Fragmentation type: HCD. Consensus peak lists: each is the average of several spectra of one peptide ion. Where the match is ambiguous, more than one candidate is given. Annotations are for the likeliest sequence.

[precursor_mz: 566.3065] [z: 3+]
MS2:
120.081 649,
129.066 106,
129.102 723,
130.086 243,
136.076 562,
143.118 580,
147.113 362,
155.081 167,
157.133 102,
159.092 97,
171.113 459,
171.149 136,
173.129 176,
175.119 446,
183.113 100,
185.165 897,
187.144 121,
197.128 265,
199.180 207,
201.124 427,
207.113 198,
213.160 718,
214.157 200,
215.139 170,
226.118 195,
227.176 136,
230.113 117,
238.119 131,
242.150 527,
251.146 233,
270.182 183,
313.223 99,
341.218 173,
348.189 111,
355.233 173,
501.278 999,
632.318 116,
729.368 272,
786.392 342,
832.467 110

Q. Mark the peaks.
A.
- y1, 175.119
- y4, 501.278
- y4²⁺, 251.146
- y5, 632.318
- y6, 729.368
- y7, 786.392
- b2, 129.066
- b3, 242.150
- b4, 355.233
- a3, 214.157
- internal VVA, 270.182
- internal VVAA, 341.218

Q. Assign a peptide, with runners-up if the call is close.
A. GAILVVAATDGPMPQTR 99%

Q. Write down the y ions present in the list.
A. y1, y4, y5, y6 and y7.